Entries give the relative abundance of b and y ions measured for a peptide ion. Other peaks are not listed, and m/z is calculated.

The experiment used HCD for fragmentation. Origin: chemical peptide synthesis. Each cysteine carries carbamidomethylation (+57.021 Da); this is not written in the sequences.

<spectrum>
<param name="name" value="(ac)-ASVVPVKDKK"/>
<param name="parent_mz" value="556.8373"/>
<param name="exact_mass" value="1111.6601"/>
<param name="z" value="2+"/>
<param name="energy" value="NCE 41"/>
<data>
  <ion mz="147.113" intensity="16.0" ion="y1"/>
  <ion mz="201.087" intensity="39.0" ion="b2"/>
  <ion mz="275.208" intensity="26.0" ion="y2"/>
  <ion mz="300.155" intensity="61.0" ion="b3"/>
  <ion mz="357.729" intensity="13.0" ion="y6²⁺"/>
  <ion mz="390.235" intensity="25.0" ion="y3"/>
  <ion mz="399.224" intensity="4.0" ion="b4"/>
  <ion mz="500.314" intensity="8.0" ion="y9²⁺"/>
  <ion mz="518.330" intensity="27.0" ion="y4"/>
  <ion mz="617.398" intensity="11.0" ion="y5"/>
  <ion mz="714.451" intensity="100.0" ion="y6"/>
  <ion mz="813.519" intensity="21.0" ion="y7"/>
  <ion mz="912.588" intensity="3.0" ion="y8"/>
</data>
</spectrum>

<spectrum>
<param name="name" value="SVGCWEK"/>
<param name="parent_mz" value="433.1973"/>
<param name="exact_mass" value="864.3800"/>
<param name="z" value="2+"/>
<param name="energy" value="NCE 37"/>
<data>
  <ion mz="147.113" intensity="28.0" ion="y1"/>
  <ion mz="187.108" intensity="29.0" ion="b2"/>
  <ion mz="244.129" intensity="2.0" ion="b3"/>
  <ion mz="276.155" intensity="38.0" ion="y2"/>
  <ion mz="462.235" intensity="56.0" ion="y3"/>
  <ion mz="622.265" intensity="14.0" ion="y4"/>
  <ion mz="679.287" intensity="100.0" ion="y5"/>
  <ion mz="778.355" intensity="2.0" ion="y6"/>
</data>
</spectrum>

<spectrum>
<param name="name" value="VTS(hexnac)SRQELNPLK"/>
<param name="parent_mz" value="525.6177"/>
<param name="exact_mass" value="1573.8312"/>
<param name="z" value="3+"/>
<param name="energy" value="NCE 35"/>
<data>
  <ion mz="147.113" intensity="56.0" ion="y1"/>
  <ion mz="201.123" intensity="21.0" ion="b2"/>
  <ion mz="260.197" intensity="18.0" ion="y2"/>
  <ion mz="357.250" intensity="100.0" ion="y3"/>
  <ion mz="471.293" intensity="14.0" ion="y4"/>
  <ion mz="491.235" intensity="1.0" ion="b3"/>
  <ion mz="584.377" intensity="6.0" ion="y5"/>
  <ion mz="713.419" intensity="2.0" ion="y6"/>
  <ion mz="841.478" intensity="2.0" ion="y7"/>
</data>
</spectrum>

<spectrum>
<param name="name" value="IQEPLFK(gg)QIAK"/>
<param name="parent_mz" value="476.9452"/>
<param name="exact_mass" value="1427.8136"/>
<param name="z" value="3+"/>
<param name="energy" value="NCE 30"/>
<data>
  <ion mz="147.113" intensity="78.0" ion="y1"/>
  <ion mz="218.150" intensity="100.0" ion="y2"/>
  <ion mz="242.150" intensity="78.0" ion="b2"/>
  <ion mz="331.234" intensity="31.0" ion="y3"/>
  <ion mz="351.219" intensity="10.0" ion="y5²⁺"/>
  <ion mz="371.193" intensity="55.0" ion="b3"/>
  <ion mz="424.753" intensity="36.0" ion="y6²⁺"/>
  <ion mz="459.293" intensity="45.0" ion="y4"/>
  <ion mz="468.245" intensity="28.0" ion="b4"/>
  <ion mz="481.295" intensity="8.0" ion="y7²⁺"/>
  <ion mz="529.821" intensity="99.0" ion="y8²⁺"/>
  <ion mz="581.329" intensity="24.0" ion="b5"/>
  <ion mz="594.343" intensity="8.0" ion="y9²⁺"/>
  <ion mz="701.430" intensity="82.0" ion="y5"/>
  <ion mz="728.398" intensity="30.0" ion="b6"/>
  <ion mz="848.499" intensity="61.0" ion="y6"/>
  <ion mz="961.583" intensity="20.0" ion="y7"/>
  <ion mz="970.536" intensity="7.0" ion="b7"/>
  <ion mz="1058.636" intensity="40.0" ion="y8"/>
</data>
</spectrum>

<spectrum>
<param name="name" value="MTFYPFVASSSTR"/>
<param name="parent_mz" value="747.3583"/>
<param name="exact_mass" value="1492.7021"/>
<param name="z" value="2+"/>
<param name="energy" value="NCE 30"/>
<data>
  <ion mz="175.119" intensity="2.0" ion="y1"/>
  <ion mz="233.095" intensity="7.0" ion="b2"/>
  <ion mz="380.164" intensity="9.0" ion="b3"/>
  <ion mz="476.248" intensity="12.0" ion="y9²⁺"/>
  <ion mz="537.263" intensity="6.0" ion="y5"/>
  <ion mz="543.227" intensity="1.0" ion="b4"/>
  <ion mz="557.780" intensity="4.0" ion="y10²⁺"/>
  <ion mz="608.300" intensity="13.0" ion="y6"/>
  <ion mz="707.368" intensity="9.0" ion="y7"/>
  <ion mz="854.437" intensity="9.0" ion="y8"/>
  <ion mz="951.489" intensity="100.0" ion="y9"/>
  <ion mz="1114.553" intensity="13.0" ion="y10"/>
  <ion mz="1261.621" intensity="7.0" ion="y11"/>
</data>
</spectrum>

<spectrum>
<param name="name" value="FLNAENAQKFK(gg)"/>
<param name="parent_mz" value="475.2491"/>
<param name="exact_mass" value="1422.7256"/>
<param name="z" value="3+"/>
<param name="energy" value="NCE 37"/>
<data>
  <ion mz="261.160" intensity="100.0" ion="b2"/>
  <ion mz="368.211" intensity="2.0" ion="y5²⁺"/>
  <ion mz="375.203" intensity="28.0" ion="b3"/>
  <ion mz="408.224" intensity="61.0" ion="y2"/>
  <ion mz="425.233" intensity="2.0" ion="y6²⁺"/>
  <ion mz="446.240" intensity="12.0" ion="b4"/>
  <ion mz="525.272" intensity="4.0" ion="y8²⁺"/>
  <ion mz="536.319" intensity="60.0" ion="y3"/>
  <ion mz="575.282" intensity="5.0" ion="b5"/>
  <ion mz="664.378" intensity="14.0" ion="y4"/>
  <ion mz="689.325" intensity="4.0" ion="b6"/>
  <ion mz="735.415" intensity="37.0" ion="y5"/>
  <ion mz="849.458" intensity="18.0" ion="y6"/>
  <ion mz="978.500" intensity="7.0" ion="y7"/>
  <ion mz="1049.537" intensity="13.0" ion="y8"/>
</data>
</spectrum>

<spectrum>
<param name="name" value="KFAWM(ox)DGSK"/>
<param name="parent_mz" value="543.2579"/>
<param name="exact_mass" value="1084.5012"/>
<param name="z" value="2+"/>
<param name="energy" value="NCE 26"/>
<data>
  <ion mz="147.113" intensity="8.6" ion="y1"/>
  <ion mz="234.145" intensity="4.3" ion="y2"/>
  <ion mz="276.171" intensity="15.1" ion="b2"/>
  <ion mz="291.166" intensity="34.4" ion="y3"/>
  <ion mz="347.208" intensity="6.5" ion="b3"/>
  <ion mz="406.193" intensity="5.4" ion="y4"/>
  <ion mz="479.210" intensity="4.3" ion="y8²⁺"/>
  <ion mz="533.287" intensity="4.3" ion="b4"/>
  <ion mz="553.229" intensity="9.7" ion="y5"/>
  <ion mz="739.308" intensity="20.4" ion="y6"/>
  <ion mz="795.349" intensity="21.5" ion="b6"/>
  <ion mz="810.345" intensity="79.6" ion="y7"/>
  <ion mz="852.371" intensity="3.2" ion="b7"/>
  <ion mz="939.403" intensity="9.7" ion="b8"/>
  <ion mz="957.413" intensity="100.0" ion="y8"/>
</data>
</spectrum>

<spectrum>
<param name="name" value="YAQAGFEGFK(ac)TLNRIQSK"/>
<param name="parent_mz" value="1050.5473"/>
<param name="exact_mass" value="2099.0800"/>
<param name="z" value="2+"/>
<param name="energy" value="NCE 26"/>
<data>
  <ion mz="235.108" intensity="12.0" ion="b2"/>
  <ion mz="362.203" intensity="22.0" ion="y3"/>
  <ion mz="363.166" intensity="48.0" ion="b3"/>
  <ion mz="631.389" intensity="14.0" ion="y5"/>
  <ion mz="745.432" intensity="26.0" ion="y6"/>
  <ion mz="767.336" intensity="19.0" ion="b7"/>
  <ion mz="813.407" intensity="18.0" ion="b14²⁺"/>
  <ion mz="833.949" intensity="19.0" ion="y14²⁺"/>
  <ion mz="869.468" intensity="77.0" ion="y15²⁺"/>
  <ion mz="933.497" intensity="100.0" ion="y16²⁺"/>
  <ion mz="933.979" intensity="28.0" ion="b16²⁺"/>
  <ion mz="959.563" intensity="52.0" ion="y8"/>
  <ion mz="969.016" intensity="28.0" ion="y17²⁺"/>
  <ion mz="1129.669" intensity="21.0" ion="y9"/>
  <ion mz="1333.759" intensity="80.0" ion="y11"/>
  <ion mz="1462.801" intensity="28.0" ion="y12"/>
  <ion mz="1666.891" intensity="49.0" ion="y14"/>
  <ion mz="1737.928" intensity="16.0" ion="y15"/>
  <ion mz="1738.891" intensity="25.0" ion="b15"/>
</data>
</spectrum>

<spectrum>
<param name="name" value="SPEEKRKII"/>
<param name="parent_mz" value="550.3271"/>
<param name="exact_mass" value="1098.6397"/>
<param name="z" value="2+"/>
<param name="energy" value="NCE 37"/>
<data>
  <ion mz="185.092" intensity="35.0" ion="b2"/>
  <ion mz="245.186" intensity="9.0" ion="y2"/>
  <ion mz="314.135" intensity="24.0" ion="b3"/>
  <ion mz="428.238" intensity="14.0" ion="b7²⁺"/>
  <ion mz="484.780" intensity="26.0" ion="b8²⁺"/>
  <ion mz="506.811" intensity="97.0" ion="y8²⁺"/>
  <ion mz="529.382" intensity="10.0" ion="y4"/>
  <ion mz="657.477" intensity="31.0" ion="y5"/>
  <ion mz="786.520" intensity="83.0" ion="y6"/>
  <ion mz="855.468" intensity="22.0" ion="b7"/>
  <ion mz="915.562" intensity="100.0" ion="y7"/>
</data>
</spectrum>

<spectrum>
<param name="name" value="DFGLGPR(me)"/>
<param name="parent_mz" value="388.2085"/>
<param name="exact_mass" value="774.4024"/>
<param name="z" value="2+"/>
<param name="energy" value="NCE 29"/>
<data>
  <ion mz="189.135" intensity="7.0" ion="y1"/>
  <ion mz="263.103" intensity="19.0" ion="b2"/>
  <ion mz="286.187" intensity="4.0" ion="y2"/>
  <ion mz="320.124" intensity="14.0" ion="b3"/>
  <ion mz="343.209" intensity="36.0" ion="y3"/>
  <ion mz="456.293" intensity="14.0" ion="y4"/>
  <ion mz="513.314" intensity="100.0" ion="y5"/>
</data>
</spectrum>

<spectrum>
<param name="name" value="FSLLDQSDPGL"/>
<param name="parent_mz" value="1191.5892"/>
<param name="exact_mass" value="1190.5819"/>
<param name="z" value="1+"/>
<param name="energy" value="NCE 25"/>
<data>
  <ion mz="235.108" intensity="1.0" ion="b2"/>
  <ion mz="286.176" intensity="24.0" ion="y3"/>
  <ion mz="348.192" intensity="11.0" ion="b3"/>
  <ion mz="401.203" intensity="7.0" ion="y4"/>
  <ion mz="461.276" intensity="13.0" ion="b4"/>
  <ion mz="488.235" intensity="3.0" ion="y5"/>
  <ion mz="576.303" intensity="17.0" ion="b5"/>
  <ion mz="616.294" intensity="8.0" ion="y6"/>
  <ion mz="704.361" intensity="23.0" ion="b6"/>
  <ion mz="731.321" intensity="8.0" ion="y7"/>
  <ion mz="791.393" intensity="14.0" ion="b7"/>
  <ion mz="844.405" intensity="5.0" ion="y8"/>
  <ion mz="906.420" intensity="100.0" ion="b8"/>
  <ion mz="957.489" intensity="5.0" ion="y9"/>
  <ion mz="1003.473" intensity="3.0" ion="b9"/>
  <ion mz="1060.495" intensity="8.0" ion="b10"/>
</data>
</spectrum>

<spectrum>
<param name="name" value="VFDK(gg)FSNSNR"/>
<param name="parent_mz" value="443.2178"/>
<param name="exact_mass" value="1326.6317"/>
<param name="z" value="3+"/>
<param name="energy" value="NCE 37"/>
<data>
  <ion mz="175.119" intensity="39.0" ion="y1"/>
  <ion mz="247.144" intensity="9.0" ion="b2"/>
  <ion mz="289.162" intensity="9.0" ion="y2"/>
  <ion mz="376.194" intensity="29.0" ion="y3"/>
  <ion mz="490.237" intensity="40.0" ion="y4"/>
  <ion mz="577.269" intensity="95.0" ion="y5"/>
  <ion mz="724.337" intensity="100.0" ion="y6"/>
  <ion mz="966.475" intensity="7.0" ion="y7"/>
  <ion mz="1081.502" intensity="5.0" ion="y8"/>
</data>
</spectrum>